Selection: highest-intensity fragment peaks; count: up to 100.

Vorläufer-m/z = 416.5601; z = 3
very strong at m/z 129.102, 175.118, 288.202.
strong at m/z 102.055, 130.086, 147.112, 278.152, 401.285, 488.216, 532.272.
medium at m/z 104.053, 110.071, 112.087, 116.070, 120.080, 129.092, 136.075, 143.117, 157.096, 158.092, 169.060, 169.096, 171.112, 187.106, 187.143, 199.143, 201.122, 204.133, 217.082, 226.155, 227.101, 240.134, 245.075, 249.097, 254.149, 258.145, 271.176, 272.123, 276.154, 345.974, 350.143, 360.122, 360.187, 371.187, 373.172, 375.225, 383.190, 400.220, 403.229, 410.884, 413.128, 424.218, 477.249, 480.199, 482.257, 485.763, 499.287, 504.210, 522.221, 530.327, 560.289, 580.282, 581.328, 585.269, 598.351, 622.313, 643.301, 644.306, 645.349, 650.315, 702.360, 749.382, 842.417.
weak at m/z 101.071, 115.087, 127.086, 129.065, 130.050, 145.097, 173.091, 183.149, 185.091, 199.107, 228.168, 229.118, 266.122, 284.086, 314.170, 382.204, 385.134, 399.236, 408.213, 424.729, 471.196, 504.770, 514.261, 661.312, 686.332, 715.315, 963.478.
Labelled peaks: 147.112: y1, 278.152: y2, 522.221: y4, 650.315: y5, 749.382: y6, 424.729: y7^2+, 963.478: y8, 560.289: y10^2+, 400.220: b4, 499.287: b5, 598.351: b6, 485.763: b9^2+, 129.102: y1-H2O, 130.086: y1-NH3, 504.210: y4-H2O, 169.096: b2-NH3, 382.204: b4-H2O, 383.190: b4-NH3, 482.257: b5-NH3, 581.328: b6-NH3, 477.249: b9-NH3^2+, 410.884: precursor-NH3^3+, 272.123: GVD internal, 314.170: VDV internal, 373.172: KED internal, 102.055: immonium E, 104.053: immonium M
ID: KGVDVVKEDMK
Confidence: 99%
PTMs: none; Molecular formula: C53H94N14O18S; Precursor mass error: -0.5 ppm; Precursor neutral mass: 1246.658 Da; Order not fixed by the main ion series: G2-V3, E8-D9
Probably mixed in: KPM[+15.9949]DPEEDLR [z=3] - 175.118: y1, 226.155: b2, 288.202: y2, 403.229: y3, 488.216: b4, 532.272: y4, 585.269: b5, 661.312: y5

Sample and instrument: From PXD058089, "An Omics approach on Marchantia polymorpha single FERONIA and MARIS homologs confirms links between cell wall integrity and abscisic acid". The sample originates from Marchantia polymorpha. Recorded for this sample: run type: fraction series; material: thallus with rhizoids; pooled conditions: Tak-1, Tak-2, Mpfer-1, Mpmri-1; extract: strong cation exchange fractionation; fraction: SCX fraction 7. Digest: trypsin. Acquisition details: instrument Q Exactive Plus, fragmentation HCD.